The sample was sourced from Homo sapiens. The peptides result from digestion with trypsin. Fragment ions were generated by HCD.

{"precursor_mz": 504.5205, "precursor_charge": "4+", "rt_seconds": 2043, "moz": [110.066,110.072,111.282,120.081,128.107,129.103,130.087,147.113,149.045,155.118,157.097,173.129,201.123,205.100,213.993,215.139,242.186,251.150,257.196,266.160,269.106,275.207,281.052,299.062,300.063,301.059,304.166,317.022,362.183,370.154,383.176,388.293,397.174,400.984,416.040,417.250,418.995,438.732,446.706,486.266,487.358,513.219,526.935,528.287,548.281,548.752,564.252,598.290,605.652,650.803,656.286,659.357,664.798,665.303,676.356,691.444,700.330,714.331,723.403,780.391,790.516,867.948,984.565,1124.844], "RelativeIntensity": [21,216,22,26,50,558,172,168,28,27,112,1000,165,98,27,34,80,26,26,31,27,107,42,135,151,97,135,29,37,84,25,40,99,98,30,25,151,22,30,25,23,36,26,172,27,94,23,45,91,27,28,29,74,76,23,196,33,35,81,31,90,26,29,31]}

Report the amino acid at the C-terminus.
Residue: lysine (K).

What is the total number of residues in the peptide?
Its length is 18 residues.

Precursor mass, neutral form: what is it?
2014.053 Da, the result of (m/z minus 1.00728) times 4.

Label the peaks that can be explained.
147.113: y1 | 275.207: y2 | 388.293: y3 | 487.358: y4 | 691.444: y6 | 790.516: y7 | 659.357: y12 2+ | 723.403: y13 2+ | 528.287: y14 3+ | 605.652: y16 3+ | 201.123: b2 | 129.103: y1-H2O | 130.087: y1-NH3 | 257.196: y2-H2O | 173.129: a2 | 157.097: internal VG | 242.186: internal IK | 266.160: internal HK | 269.106: internal MH | 304.166: internal VGF | 370.154: internal TMH | 417.250: internal GFVI | 110.072: imm(H) | 120.081: imm(F)

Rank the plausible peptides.
TVTMHKDSMGHVGFVIKK (0.99)

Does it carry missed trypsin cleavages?
2, on the C-terminal side of K6 and K17.